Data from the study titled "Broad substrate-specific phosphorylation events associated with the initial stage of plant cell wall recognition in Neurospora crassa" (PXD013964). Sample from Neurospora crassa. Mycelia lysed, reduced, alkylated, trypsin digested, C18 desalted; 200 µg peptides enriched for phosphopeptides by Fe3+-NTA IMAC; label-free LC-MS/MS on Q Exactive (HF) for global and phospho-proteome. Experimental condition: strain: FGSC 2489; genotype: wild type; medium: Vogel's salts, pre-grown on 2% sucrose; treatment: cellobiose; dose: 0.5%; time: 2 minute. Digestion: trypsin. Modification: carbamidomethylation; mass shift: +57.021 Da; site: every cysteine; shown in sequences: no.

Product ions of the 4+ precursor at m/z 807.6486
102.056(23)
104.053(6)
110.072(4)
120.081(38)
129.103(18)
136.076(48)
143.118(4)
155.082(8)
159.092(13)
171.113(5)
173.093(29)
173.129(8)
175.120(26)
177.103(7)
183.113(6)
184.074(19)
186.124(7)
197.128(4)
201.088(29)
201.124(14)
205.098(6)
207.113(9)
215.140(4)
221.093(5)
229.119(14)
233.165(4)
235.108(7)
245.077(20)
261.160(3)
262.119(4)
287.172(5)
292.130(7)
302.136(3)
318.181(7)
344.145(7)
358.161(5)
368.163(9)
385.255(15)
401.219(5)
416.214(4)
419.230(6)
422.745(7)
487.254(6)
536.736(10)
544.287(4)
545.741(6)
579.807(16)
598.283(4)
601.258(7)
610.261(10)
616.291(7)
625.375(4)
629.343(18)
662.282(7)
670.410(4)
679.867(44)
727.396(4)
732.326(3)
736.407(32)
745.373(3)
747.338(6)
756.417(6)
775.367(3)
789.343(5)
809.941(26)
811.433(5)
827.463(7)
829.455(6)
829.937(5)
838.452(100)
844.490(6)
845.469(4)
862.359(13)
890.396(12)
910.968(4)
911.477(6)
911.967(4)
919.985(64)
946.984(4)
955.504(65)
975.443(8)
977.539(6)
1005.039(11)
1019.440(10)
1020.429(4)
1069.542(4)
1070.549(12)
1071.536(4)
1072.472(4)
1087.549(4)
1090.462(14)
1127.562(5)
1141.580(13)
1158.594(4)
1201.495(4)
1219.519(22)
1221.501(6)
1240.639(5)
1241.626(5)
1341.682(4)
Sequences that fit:
- AETGKEMDLDEVAYGFLTVANEAMTRPIR - almost certain
Modified residues: none | Calculated monoisotopic mass: 3226.5638 Da | Protein: 5-oxoprolinase (NCU04569, V5INS7) | Measured neutral mass: 3226.565 Da
Labelled peaks:
ion	m/z
immonium E	102.056
immonium M	104.053
immonium F	120.081
immonium Y	136.076
VA-CO internal	143.118
VA internal	171.113
a_2	173.093
TV-CO internal	173.129
y_1	175.120
GF-CO internal	177.103
TV-H2O internal	183.113
GK internal	186.124
LT-H2O internal	197.128
b_2	201.088
TV internal	201.124
GF internal	205.098
AY-CO internal	207.113
LT internal	215.140
YG internal	221.093
DL internal	229.119
FL-CO internal	233.165
AY internal	235.108
DE internal	245.077
FL internal	261.160
TGK internal	287.172
AYG internal	292.130
b_3	302.136
GFL internal	318.181
DLD internal	344.145
LDE internal	358.161
YGF internal	368.163
y_3	385.255
ETGK internal	416.214
GFLT internal	419.230
y_7++	422.745
b_5	487.254
b_10-H2O++	536.736
y_9++	544.287
b_10++	545.741
y_10++	579.807
b_6-H2O	598.283
b_11-H2O++	601.258
b_11++	610.261
b_6	616.291
y_5-NH3	625.375
y_11++	629.343
y_12++	679.867
y_13-H2O++	727.396
y_13++	736.407
b_7	747.338
y_6-NH3	756.417
y_14++	809.941
y_7-NH3	827.463
y_15-H2O++	829.455
y_15-NH3++	829.937
y_15++	838.452
y_7	844.490
b_8	862.359
y_16-H2O++	910.968
y_16-NH3++	911.477
y_16++	919.985
y_17-NH3++	946.984
y_17++	955.504
b_9	975.443
y_18++	1005.039
y_19++	1069.542
y_9-NH3	1070.549
b_10-H2O	1072.472
y_9	1087.549
b_10	1090.462
y_10-NH3	1141.580
y_10	1158.594
b_11-H2O	1201.495
b_11	1219.519
y_11-NH3	1240.639
y_12-NH3	1341.682